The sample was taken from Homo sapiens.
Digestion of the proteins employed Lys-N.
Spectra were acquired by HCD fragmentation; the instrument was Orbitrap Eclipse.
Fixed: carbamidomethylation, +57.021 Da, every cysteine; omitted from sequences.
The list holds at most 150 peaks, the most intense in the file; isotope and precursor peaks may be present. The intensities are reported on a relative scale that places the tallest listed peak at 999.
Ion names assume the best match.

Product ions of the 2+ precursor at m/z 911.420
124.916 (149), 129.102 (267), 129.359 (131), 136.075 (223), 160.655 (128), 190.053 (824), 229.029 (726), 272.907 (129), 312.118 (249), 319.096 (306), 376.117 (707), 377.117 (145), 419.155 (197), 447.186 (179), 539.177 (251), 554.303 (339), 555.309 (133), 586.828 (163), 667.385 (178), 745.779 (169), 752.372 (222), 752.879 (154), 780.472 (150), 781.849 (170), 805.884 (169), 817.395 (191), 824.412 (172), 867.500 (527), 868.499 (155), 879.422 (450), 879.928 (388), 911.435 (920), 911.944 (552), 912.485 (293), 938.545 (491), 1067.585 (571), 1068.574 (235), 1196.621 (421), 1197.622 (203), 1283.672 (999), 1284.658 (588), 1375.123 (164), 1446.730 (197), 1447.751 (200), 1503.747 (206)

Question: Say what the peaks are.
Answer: 554.30 = y4+, 667.39 = y5+, 780.47 = y6+, 867.50 = y7+, 938.55 = y8+, 1067.59 = y9+, 1196.62 = y10+, 1283.67 = y11+, 1446.73 = y12+, 1503.75 = y13+, 752.37 = y13++, 190.05 = b1+, 319.10 = b2+, 376.12 = b3+, 539.18 = b4+, 312.12 = b3-CH4SO+, 879.42 = precursor-CH4SO++, 136.08 = Y immonium, 377.12 = b3+ iso1, 555.31 = y4+ iso1, 752.88 = y13++ iso1, 868.50 = y7+ iso1, 879.93 = precursor-CH4SO++ iso1, 1197.62 = y10+ iso1

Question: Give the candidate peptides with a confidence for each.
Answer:
- [+42.0106]-M[+15.9949]EGYSEEASLLRHLE - 0.99

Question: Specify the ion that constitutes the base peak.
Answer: The ion at m/z 1283.672 is y11+, corresponding to the last 11 residues (SEEASLLRHLE), charge 1+.

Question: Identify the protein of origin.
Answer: Synaptopodin (SYNPO, Q8N3V7), residues 245 to 259.

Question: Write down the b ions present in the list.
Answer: b1, b2, b3 and b4.

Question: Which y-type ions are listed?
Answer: y4, y5, y6, y7, y8, y9, y10, y11, y12 and y13.